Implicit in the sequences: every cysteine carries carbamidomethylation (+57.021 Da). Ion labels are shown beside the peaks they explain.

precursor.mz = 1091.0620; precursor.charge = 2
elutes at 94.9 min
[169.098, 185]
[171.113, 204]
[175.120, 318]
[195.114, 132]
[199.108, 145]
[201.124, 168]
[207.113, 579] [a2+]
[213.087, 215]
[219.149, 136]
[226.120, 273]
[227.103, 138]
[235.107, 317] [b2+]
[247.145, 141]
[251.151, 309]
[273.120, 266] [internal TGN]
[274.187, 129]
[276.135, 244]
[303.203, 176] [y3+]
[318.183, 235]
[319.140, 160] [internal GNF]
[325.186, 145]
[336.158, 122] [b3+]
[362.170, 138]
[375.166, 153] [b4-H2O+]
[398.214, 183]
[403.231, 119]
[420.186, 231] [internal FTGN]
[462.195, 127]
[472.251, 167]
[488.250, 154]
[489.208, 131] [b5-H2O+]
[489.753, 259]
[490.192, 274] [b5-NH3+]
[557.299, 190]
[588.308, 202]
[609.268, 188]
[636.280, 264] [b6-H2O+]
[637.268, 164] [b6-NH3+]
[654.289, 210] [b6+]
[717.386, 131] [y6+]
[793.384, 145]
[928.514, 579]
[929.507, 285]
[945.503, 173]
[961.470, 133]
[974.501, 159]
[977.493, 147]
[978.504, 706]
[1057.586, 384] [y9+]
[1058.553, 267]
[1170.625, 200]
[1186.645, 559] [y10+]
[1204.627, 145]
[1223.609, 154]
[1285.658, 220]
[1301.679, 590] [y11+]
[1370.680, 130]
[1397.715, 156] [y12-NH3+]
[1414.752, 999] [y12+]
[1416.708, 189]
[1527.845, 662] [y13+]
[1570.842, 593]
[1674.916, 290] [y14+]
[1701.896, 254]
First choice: SFTGNFIIDENILREEGVK (high)
Chemical formula: C97H153N25O32; Theoretical neutral mass: 2180.1113 Da; Explained intensity: 42%; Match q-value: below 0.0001; Species: Felis catus; Measured neutral mass: 2180.109 Da; Stretches of unproven order: S1-F2, G4-N5, N11-L13, R14-E16, G17-K19

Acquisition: The specimen is from Felis catus. The sample: material: brain tissue; health: healthy. Digestion of the proteins employed trypsin. MS instrument: Q Exactive HF | fragmentation: HCD.